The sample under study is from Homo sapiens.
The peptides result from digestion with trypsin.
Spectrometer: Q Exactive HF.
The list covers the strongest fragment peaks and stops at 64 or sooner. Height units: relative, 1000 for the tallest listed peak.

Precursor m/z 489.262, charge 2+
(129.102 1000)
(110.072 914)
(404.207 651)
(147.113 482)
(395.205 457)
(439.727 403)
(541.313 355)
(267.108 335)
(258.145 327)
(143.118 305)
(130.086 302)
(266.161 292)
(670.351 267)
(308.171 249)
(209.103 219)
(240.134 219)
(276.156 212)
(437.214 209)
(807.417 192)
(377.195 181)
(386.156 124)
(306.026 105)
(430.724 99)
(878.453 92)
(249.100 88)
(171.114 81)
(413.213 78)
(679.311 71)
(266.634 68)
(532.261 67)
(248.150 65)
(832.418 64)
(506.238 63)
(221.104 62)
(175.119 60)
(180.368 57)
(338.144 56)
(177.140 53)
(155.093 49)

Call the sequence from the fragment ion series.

At charge 2+, a precursor m/z of 489.262 gives a neutral mass of 976.509 Da.

y series, read from the C-terminus, beginning at water plus a proton (19.018):
y1 147.113: +128.095 = K
y2 276.156: +129.043 = E
y4 541.313: +265.157 = tentatively H + K, order unknown
y5 670.351: +129.038 = E
y6 807.417: +137.066 = H
y7 878.453: +71.036 = A
Last y ion to whole peptide (MH+): 99.06 = V

b series | from N-terminus | start H+ (1.007):
b2 171.114: +170.107 = tentatively A + V, or G + L/I, order unknown
b3 308.171: +137.057 = H
b4 437.214: +129.043 = E

Combined: VAHE<gap 265.157>EK. These steps give only the mass of each gap.

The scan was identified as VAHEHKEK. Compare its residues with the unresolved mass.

The gap of 265.157 is HK, calculated 265.154.
Total: 976.509 Da calculated, 976.509 Da from the precursor.

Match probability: 0.99
What each peak is:
147.113  y1
276.156  y2
541.313  y4
670.351  y5
807.417  y6
404.207  y6++
878.453  y7
439.727  y7++
171.114  b2
308.171  b3
437.214  b4
129.102  y1-H2O
130.086  y1-NH3
258.145  y2-H2O
395.205  y6-H2O++
430.724  y7-H2O++
143.118  a2
209.103  int AH
249.100  int HE-H2O
266.161  int HK
267.108  int HE
338.144  int AHE
532.261  int HEHK
110.072  imm(H)